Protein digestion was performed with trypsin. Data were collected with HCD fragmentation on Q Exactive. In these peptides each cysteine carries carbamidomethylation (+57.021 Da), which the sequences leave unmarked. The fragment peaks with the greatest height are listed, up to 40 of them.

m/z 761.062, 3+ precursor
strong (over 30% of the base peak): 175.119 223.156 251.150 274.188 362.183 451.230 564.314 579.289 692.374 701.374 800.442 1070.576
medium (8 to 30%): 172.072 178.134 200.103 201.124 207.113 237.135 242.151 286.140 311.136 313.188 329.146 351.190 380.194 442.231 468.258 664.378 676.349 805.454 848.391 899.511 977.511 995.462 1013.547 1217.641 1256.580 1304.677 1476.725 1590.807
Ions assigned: 175.12 [y1], 564.31 [y4], 701.37 [y5], 351.19 [y5^2], 800.44 [y6], 899.51 [y7], 1013.55 [y8], 1070.58 [y9], 1217.64 [y10], 1304.68 [y11], 1476.73 [y13], 251.15 [b2], 380.19 [b3], 451.23 [b4], 579.29 [b5], 692.37 [b6], 805.45 [b7], 977.51 [b9], 362.18 [b3-18], 223.16 [a2], 664.38 [a6], 172.07 [internal GN], 200.10 [internal AQ], 237.14 [internal VH], 242.15 [internal QI], 286.14 [internal LGD], 311.14 [internal EAQ-18], 313.19 [internal AQI], 329.15 [internal EAQ], 442.23 [internal IEAQ]
Best match: HIEAQILGDSFGNVVHLFER 99%
Formula: C103H157N29O30; Calculated monoisotopic mass: 2280.1651 Da; Bonds covered: 15 of 19; Order not fixed by the main ion series: H1-I2, G8-D9, L17-E19